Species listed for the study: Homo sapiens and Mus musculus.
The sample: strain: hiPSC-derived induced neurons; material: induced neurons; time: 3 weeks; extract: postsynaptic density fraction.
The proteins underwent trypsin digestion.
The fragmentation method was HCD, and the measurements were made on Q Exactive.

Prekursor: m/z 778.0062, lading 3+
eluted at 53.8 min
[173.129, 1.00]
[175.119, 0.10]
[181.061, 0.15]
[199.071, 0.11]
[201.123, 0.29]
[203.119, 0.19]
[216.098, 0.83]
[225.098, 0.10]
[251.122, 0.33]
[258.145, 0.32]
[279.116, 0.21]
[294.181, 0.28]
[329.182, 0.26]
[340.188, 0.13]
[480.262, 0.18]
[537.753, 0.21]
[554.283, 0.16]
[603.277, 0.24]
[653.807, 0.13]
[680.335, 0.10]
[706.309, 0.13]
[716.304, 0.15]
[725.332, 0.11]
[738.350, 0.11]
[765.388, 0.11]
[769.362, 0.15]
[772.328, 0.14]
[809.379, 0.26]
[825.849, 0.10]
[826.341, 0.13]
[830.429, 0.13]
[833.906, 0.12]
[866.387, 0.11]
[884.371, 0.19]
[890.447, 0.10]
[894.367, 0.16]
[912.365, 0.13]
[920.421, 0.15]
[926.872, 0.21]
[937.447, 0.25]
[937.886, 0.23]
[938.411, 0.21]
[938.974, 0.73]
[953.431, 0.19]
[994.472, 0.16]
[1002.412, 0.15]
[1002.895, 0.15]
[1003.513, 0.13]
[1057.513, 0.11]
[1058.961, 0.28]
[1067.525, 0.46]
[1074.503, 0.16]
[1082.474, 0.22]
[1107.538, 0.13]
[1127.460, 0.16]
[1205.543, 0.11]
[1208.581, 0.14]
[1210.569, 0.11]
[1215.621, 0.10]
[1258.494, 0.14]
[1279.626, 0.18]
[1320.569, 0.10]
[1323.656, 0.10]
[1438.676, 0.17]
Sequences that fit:
- SQLESHSDQN[Deamidated]MHQAEEWFK: 98%
Modifications: deamidation on N10
Chemical formula: C99H142N28O36S
Precursor error: +4.5 ppm
Bonds covered: 14 of 18
Organism: Homo sapiens
Order taken from the database: S1-Q2, S7-D8, F18-K19
Ions assigned: y2 = 294.181; y3 = 480.262; y5 = 738.350; y6 = 809.379; y7 = 937.447; y8 = 1074.503; y8++ = 537.753; y9 = 1205.543; y9++ = 603.277; y10 = 1320.569; y13++ = 825.849; y14++ = 894.367; y15++ = 937.886; y16++ = 1002.412; y17++ = 1058.961; y17+++ = 706.309; b2 = 216.098; b3 = 329.182; b8 = 884.371; b10 = 1127.460; b11 = 1258.494; b16++ = 926.872; y7-NH3 = 920.421; y11-NH3++ = 716.304; b2-NH3 = 199.071; parent-NH3+++ = 772.328; int(SH) = 225.098